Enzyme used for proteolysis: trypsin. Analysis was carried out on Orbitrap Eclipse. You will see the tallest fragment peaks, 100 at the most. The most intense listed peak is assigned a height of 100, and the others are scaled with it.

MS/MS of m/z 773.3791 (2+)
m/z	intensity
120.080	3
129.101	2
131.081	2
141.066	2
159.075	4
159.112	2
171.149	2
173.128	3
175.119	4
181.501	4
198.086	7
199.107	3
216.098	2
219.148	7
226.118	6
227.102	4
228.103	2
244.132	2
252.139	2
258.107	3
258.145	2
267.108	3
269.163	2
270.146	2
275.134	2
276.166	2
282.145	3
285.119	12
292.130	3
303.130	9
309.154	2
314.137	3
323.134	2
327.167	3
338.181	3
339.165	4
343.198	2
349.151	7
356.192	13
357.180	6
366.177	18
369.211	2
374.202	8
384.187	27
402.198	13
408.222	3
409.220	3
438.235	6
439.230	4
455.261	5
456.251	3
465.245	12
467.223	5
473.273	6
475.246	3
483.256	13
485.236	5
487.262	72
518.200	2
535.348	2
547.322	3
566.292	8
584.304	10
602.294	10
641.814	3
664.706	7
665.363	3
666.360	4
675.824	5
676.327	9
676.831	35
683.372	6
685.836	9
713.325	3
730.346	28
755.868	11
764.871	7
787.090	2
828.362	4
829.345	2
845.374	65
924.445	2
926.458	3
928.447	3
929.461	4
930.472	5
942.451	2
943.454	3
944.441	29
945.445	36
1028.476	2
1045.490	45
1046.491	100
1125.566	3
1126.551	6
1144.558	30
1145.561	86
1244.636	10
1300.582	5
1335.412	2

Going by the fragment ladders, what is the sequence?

The precursor ion at m/z 773.3791 carries charge 2+, so its neutral mass is 1544.744 Da.

Series: y; read from: C-terminus; start: water plus a proton (19.018):
y1 175.119: +156.101 = R
y2 276.166: +101.047 = T
y4 487.262: +211.096 = maybe N + P; order not shown
y5 602.294: +115.032 = D
y6 730.346: +128.052 = Q
y7 845.374: +115.028 = D
y8 944.441: +99.067 = V
y9 1045.490: +101.049 = T
y10 1144.558: +99.068 = V
Final y -> MH+: 401.19 = unidentified residues

b-ion ladder, read starting at the N-terminus, from a single proton (1.007):
b2 159.075: +158.068 = maybe A + S, or G + T; order not shown
b3 216.098: +57.023 = G
b4 303.130: +87.032 = S
b5 402.198: +99.068 = V

Together the steps give [158.068]GSVVTVDQD[211.096]TR, with each open stretch written as its mass.

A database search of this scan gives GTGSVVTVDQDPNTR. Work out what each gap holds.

GT accounts for the 158.068 gap (calc. 158.069).
PN accounts for the 211.096 gap (calc. 211.096).
Calculated mass 1544.743 Da; observed 1544.744 Da.

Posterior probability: 0.99
What each peak is:
| m/z | ion |
|---|---|
| 175.119 | y1 |
| 276.166 | y2 |
| 487.262 | y4 |
| 602.294 | y5 |
| 730.346 | y6 |
| 845.374 | y7 |
| 944.441 | y8 |
| 1045.490 | y9 |
| 1144.558 | y10 |
| 159.075 | b2 |
| 216.098 | b3 |
| 303.130 | b4 |
| 402.198 | b5 |
| 713.325 | y6-NH3 |
| 1126.551 | y10-H2O |
| 685.836 | y13-NH3++ |
| 141.066 | b2-H2O |
| 198.086 | b3-H2O |
| 285.119 | b4-H2O |
| 384.187 | b5-H2O |
| 483.256 | b6-H2O |
| 584.304 | b7-H2O |
| 683.372 | b8-H2O |
| 926.458 | b10-H2O |
| 131.081 | a2 |
| 275.134 | a4 |
| 374.202 | a5 |
| 764.871 | p-NH3++ |
| 343.198 | internal GSVV |